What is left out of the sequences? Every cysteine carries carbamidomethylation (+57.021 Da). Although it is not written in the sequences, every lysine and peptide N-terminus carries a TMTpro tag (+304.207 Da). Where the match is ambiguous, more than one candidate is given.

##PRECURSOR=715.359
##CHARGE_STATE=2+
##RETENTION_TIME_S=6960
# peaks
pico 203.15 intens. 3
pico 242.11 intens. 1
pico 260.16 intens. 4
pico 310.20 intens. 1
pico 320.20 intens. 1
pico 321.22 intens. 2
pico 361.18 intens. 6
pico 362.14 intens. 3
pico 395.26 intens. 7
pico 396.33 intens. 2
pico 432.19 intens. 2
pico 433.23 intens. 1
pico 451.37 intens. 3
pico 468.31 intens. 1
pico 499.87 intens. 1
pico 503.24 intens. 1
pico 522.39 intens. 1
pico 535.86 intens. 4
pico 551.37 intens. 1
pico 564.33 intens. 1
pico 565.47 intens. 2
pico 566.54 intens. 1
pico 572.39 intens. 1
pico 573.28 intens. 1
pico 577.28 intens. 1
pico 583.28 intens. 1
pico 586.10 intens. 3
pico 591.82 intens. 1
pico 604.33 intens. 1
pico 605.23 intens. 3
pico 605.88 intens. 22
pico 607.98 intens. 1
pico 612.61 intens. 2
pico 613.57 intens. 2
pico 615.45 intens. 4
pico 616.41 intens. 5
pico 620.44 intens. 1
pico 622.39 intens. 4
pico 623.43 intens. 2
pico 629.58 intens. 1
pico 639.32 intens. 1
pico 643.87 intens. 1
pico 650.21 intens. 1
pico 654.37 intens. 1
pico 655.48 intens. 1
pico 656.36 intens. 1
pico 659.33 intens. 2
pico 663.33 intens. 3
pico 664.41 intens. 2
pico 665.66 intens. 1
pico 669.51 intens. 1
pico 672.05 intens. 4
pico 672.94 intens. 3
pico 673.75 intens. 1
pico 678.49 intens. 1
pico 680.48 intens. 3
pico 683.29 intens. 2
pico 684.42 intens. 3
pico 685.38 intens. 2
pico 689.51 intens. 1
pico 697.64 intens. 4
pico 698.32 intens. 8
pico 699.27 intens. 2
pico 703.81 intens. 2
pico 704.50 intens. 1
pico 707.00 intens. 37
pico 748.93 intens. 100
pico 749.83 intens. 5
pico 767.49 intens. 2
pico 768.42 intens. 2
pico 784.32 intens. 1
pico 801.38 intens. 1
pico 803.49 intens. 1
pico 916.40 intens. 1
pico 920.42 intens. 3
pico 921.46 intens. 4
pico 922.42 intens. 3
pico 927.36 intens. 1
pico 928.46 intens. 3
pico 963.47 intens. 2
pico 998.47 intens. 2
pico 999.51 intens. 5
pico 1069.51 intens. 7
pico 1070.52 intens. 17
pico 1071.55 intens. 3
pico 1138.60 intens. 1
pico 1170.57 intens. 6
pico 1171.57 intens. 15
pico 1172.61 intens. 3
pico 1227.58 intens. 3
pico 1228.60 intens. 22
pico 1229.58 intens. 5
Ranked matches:
1. YWLCAATGPS - 99%
PTMs: only the fixed ones | Calculated mass: 1428.7032 Da | Intensity explained: 9% | Bond coverage: 5 of 9 | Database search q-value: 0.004 | Protein match: Small ribosomal subunit protein RACK1 (RACK1, P63244) | Residues: 246-255 | Species: Homo sapiens | Neutral mass: 1428.703 Da | Peptide ends: one end was not made by the enzyme | Residues the ladder does not order: Y1-L3, C4-A5, P9-S10
Explained peaks: y2 at 203.15; y3 at 260.16; y4 at 361.18; y5 at 432.19; y7 at 663.33; y7 iso1 at 664.41; b6 at 1069.51; b7 at 1170.57; b8 at 1227.58

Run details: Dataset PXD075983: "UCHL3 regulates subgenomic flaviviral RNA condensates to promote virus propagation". Sample species: Homo sapiens. The study asks which host proteins associate with Zika virus subgenomic flaviviral RNA (sfRNA) during infection. HEK293 cells expressing a BoxB-tagged sfRNA or a control RNA motif together with the BASU biotin ligase were infected with Zika virus or mock-infected, and biotinylated proteins were captured on streptavidin and quantified by isobaric-labelled LC-MS/MS. Conditions of this sample: strain: HEK293; material: streptavidin pulldown of cell lysate; extract: biotinylated proteins (BASU proximity labelling, streptavidin enrichment); mixed conditions: ZIKV sfRNA-BoxB or control RNA motif, Zika virus or mock infection. Proteins were subjected to digestion with trypsin. The measurements used Q Exactive HF as the mass spectrometer and CID for fragmentation. Fragments were measured at unit resolution, so match them within 0.5 m/z.